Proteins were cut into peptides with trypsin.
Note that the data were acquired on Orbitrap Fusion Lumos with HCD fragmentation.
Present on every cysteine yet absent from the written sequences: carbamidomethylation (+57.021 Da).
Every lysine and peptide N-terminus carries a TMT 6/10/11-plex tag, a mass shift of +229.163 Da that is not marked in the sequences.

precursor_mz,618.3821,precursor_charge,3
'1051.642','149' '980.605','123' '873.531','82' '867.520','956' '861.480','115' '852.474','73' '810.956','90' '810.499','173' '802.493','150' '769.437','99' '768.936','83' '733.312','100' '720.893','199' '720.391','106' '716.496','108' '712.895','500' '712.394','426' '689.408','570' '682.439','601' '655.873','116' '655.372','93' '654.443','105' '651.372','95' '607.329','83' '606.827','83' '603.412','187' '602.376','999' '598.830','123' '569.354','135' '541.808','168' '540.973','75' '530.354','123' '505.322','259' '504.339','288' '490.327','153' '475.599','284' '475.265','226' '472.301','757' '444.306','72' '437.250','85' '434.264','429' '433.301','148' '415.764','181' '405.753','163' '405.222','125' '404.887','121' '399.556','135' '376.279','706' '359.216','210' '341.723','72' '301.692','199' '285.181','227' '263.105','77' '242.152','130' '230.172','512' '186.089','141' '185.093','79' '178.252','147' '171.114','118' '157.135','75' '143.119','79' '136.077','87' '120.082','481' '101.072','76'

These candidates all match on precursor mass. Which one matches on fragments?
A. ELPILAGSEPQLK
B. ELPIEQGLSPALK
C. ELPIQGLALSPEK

C, peptide ELPIQGLALSPEK.

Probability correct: 0.99
Ion assignments: 602.376 y3, 867.520 b6, 472.301 b2, 376.279 y1, 682.439 b4, 689.408 y4, 230.172 tag ion, 505.322 y2, 359.216 b1, 301.692 y3++, 810.499 b5, 802.493 y5, 1051.642 b8, 186.089 internal QG, 569.354 b3, 242.152 internal IQ, 980.605 b7, 171.114 internal GL, 654.443 a4, 873.531 y6, 185.093 internal SP, 143.119 internal GL-CO, 101.072 Imm-Q, 444.306 a2